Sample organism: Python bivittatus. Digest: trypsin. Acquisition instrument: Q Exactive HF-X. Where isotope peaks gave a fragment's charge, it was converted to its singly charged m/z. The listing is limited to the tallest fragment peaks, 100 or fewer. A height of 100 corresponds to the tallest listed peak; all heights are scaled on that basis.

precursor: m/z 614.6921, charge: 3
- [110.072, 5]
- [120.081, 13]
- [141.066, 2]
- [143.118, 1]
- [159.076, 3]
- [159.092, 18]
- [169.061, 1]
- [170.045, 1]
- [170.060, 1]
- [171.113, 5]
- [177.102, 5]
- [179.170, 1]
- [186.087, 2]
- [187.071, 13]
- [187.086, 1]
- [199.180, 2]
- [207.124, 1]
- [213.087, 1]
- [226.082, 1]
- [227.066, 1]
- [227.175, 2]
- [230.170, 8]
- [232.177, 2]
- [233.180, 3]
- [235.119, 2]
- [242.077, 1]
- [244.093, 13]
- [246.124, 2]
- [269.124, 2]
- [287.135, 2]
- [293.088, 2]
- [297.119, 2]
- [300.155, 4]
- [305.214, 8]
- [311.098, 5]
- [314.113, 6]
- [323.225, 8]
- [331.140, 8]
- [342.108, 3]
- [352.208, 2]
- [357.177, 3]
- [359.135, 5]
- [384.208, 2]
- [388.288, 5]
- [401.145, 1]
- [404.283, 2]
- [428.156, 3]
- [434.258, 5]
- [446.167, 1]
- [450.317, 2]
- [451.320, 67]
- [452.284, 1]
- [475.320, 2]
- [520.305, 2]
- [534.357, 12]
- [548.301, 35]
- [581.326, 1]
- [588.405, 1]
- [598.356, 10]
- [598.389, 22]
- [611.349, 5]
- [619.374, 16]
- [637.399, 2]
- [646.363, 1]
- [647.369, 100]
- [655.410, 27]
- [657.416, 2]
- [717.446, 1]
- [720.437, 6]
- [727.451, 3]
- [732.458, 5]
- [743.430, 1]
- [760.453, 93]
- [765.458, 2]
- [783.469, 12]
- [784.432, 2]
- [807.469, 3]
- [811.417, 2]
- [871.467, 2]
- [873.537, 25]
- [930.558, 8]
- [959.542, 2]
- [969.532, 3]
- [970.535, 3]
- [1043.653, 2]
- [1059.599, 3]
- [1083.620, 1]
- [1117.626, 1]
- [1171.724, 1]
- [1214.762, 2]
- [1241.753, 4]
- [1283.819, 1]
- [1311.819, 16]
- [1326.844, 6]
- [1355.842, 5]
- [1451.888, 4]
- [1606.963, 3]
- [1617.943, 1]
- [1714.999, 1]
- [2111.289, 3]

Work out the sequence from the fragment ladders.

The neutral mass calculated from the precursor m/z 614.6921 and charge 3+ is 1841.054 Da.

y ladder, read from the C-terminal end, beginning with water plus a proton (19.018):
y1 451.320: +432.302 = K(+304.21)
y2 598.389: +147.069 = F
y3 655.410: +57.021 = G
y 783.469: +128.059 = a gap that fits Q, or A + G (order open)
y 969.532: +186.063 = a gap that fits W, or A + D, or E + G (order open)
Gap between the last y ion and the whole peptide (MH+): 872.53 = an unread stretch

We read the b series from the N-terminus, starting from a proton (1.007):
b1 434.258: +433.251 = E with the terminal +304.21
b2 548.301: +114.043 = N
b3 647.369: +99.068 = V
b4 760.453: +113.084 = L/I
b5 873.537: +113.084 = L/I
b6 930.558: +57.021 = G
b7 1059.599: +129.041 = E

So far the sequence reads (tmtpro)-ENVLLGE<128.059>GFK(tmtpro), with masses in place of the unread parts. L stands for leucine or isoleucine, which have the same mass.

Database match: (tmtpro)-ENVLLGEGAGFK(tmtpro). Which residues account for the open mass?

GA accounts for the 128.059 gap (calc. 128.059).
Whole peptide: calculated 1841.054 Da, measured 1841.054.

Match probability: 99%
Ions assigned: 451.320 y1; 598.389 y2; 655.410 y3; 783.469 y5; 969.532 y7; 598.356 y9++; 434.258 b1; 548.301 b2; 647.369 b3; 760.453 b4; 873.537 b5; 930.558 b6; 1059.599 b7; 637.399 y3-H2O; 743.430 b4-NH3; 520.305 a2; 619.374 a3; 732.458 a4; 143.118 int(LG-CO); 159.076 int(GE-CO); 169.061 int(GE-H2O); 171.113 int(LG); 186.087 int(GAG); 187.071 int(GE); 199.180 int(LL-CO); 226.082 int(GEG-H2O); 227.175 int(LL); 244.093 int(GEG); 300.155 int(LGE); 357.177 int(LGEG); 120.081 immonium F; 305.214 whole tag